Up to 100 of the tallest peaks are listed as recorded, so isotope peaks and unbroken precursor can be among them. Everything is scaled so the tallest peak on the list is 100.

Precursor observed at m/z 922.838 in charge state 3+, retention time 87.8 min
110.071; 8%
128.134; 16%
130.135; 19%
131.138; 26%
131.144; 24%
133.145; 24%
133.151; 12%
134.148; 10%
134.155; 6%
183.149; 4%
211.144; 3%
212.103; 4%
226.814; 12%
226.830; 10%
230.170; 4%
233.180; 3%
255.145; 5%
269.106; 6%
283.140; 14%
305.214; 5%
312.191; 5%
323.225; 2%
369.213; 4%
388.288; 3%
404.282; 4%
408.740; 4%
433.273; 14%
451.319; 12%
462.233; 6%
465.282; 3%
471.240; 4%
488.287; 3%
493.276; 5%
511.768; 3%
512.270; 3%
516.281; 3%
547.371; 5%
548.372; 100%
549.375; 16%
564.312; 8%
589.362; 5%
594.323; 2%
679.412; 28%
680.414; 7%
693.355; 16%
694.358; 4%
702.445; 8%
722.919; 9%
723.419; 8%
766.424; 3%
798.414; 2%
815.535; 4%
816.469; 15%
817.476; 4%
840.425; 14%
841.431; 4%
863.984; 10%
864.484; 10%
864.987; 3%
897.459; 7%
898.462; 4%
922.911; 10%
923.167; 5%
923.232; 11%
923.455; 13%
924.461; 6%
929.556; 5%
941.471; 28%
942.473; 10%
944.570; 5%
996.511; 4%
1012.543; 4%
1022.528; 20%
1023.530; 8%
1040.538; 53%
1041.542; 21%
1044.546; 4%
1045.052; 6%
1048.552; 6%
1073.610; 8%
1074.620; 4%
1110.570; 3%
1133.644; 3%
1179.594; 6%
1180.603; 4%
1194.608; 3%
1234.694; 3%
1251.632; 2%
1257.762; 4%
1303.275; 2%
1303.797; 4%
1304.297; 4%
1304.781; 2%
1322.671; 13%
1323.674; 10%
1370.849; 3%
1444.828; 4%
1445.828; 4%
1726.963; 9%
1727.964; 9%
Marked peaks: y1 451.319, y2 548.372, y3 679.412, y4 816.469, y4^2 408.740, y5 929.556, y5^2 465.282, y7 1133.644, y8 1234.694, y10 1444.828, y10^2 722.919, y14 1726.963, y14^2 863.984, b1 433.273, b2 564.312, b3 693.355, b4 840.425, b5 941.471, b6 1040.538, b8 1194.608, b9 1251.632, b10 1322.671, b17^2 1044.546, b6-18 1022.528, a6 1012.543, int(PI-28) 183.149, int(PI) 211.144, int(PGG) 212.103, int(HM) 269.106, int(PGGA) 283.140, int(PIT) 312.191, int(PITG) 369.213, int(PGGAPI) 493.276, int(PITGF) 516.281, Imm-H 110.071, whole tag 305.214, reporter 128.134, reporter 130.135, reporter 131.138, reporter 131.144, reporter 133.145, reporter 133.151, reporter 134.148, reporter 134.155, y2 isotope 549.375, y3 isotope 680.414, b3 isotope 694.358, y10^2 isotope 723.419, y4 isotope 817.476, b4 isotope 841.431, y14^2 isotope 864.484, y14^2 2nd isotope 864.987, b5 isotope 942.473, b6-18 isotope 1023.530, b6 isotope 1041.542, b17^2 isotope 1045.052, b10 isotope 1323.674, y10 isotope 1445.828, y14 isotope 1727.964
Plausible peptides:
* [+304.2071]-QMEFTVPGGAPITGFLHMPK[+304.2071], probability 0.99
Modified residues: a TMTpro tag on the N-terminus and a TMTpro tag on K20
Calculated monoisotopic mass: 2765.4894 Da
Intensity explained: 77%
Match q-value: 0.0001

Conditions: Digestion enzyme: trypsin. Instrument of acquisition: Orbitrap Fusion Lumos.